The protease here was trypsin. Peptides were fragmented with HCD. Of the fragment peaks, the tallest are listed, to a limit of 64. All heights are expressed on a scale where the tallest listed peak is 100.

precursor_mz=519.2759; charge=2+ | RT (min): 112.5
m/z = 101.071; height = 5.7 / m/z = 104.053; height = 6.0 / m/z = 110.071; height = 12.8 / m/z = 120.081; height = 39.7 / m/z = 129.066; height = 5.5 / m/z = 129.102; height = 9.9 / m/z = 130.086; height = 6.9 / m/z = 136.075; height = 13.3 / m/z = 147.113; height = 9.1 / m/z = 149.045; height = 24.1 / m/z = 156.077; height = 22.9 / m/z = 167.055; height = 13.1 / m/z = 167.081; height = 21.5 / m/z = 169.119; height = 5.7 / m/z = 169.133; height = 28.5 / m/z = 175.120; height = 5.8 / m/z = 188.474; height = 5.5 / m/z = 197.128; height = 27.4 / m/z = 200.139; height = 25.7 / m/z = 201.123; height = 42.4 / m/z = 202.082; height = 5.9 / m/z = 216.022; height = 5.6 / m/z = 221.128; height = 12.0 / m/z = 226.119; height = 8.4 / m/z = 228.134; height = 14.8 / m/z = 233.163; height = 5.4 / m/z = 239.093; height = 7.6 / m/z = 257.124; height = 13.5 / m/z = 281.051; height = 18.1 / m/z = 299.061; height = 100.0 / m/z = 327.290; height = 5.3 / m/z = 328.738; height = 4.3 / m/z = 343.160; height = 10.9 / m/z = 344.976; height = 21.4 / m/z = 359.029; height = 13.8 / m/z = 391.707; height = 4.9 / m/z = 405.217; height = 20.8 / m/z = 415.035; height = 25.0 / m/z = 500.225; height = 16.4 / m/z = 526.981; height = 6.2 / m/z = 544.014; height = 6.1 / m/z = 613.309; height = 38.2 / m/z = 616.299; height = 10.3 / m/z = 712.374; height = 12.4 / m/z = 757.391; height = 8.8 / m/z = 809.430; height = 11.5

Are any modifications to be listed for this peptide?
Negative.

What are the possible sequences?
DLPVLGWTH
Conf.: 0.99
Next best: nothing close

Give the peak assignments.
110.071 Imm-H, 156.077 y1, 201.123 a2, 257.124 y2, 405.217 y7^2, 500.225 y4, 613.309 y5, 712.374 y6, 809.430 y7

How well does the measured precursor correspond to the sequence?
The calculated m/z equals 519.2744; accordingly, the error equals +3.0 ppm.

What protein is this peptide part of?
Adenylosuccinate lyase (ADE13, A0A1D8PT56, Candida albicans), residues 148 to 156.

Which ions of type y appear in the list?
y1, y2, y4, y5, y6 and y7.